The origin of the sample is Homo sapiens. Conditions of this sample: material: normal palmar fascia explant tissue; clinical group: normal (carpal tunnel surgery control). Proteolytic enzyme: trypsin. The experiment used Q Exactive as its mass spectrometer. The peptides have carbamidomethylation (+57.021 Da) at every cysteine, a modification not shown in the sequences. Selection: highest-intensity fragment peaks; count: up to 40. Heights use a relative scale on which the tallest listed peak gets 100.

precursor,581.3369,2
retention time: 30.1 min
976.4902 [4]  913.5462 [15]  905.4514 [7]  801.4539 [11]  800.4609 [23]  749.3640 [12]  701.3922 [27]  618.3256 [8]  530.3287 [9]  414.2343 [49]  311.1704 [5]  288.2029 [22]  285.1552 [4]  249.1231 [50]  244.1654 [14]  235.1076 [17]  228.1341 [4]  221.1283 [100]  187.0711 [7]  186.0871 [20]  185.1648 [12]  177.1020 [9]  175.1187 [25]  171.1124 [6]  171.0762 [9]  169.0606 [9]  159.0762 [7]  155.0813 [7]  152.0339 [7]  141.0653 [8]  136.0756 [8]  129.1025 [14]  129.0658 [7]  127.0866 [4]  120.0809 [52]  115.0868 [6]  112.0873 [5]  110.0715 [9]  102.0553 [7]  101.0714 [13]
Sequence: TFLVGNLEIR, 99%
Mods: none | Chemical formula: C53H88N14O15 | Precursor mass error: +3.3 ppm | Intensity explained: 55% | Bond coverage: 6 of 9 | Species: Homo sapiens | Measured neutral mass: 1160.659 Da
What each peak is: 102.0553 imm E, 112.0873 imm R-NH3, 120.0809 imm F, 175.1187 y1, 221.1283 a2, 228.1341 internal-NL, 249.1231 b2, 285.1552 internal-GNL, 288.2029 y2, 530.3287 y4, 701.3922 y6, 800.4609 y7, 913.5462 y8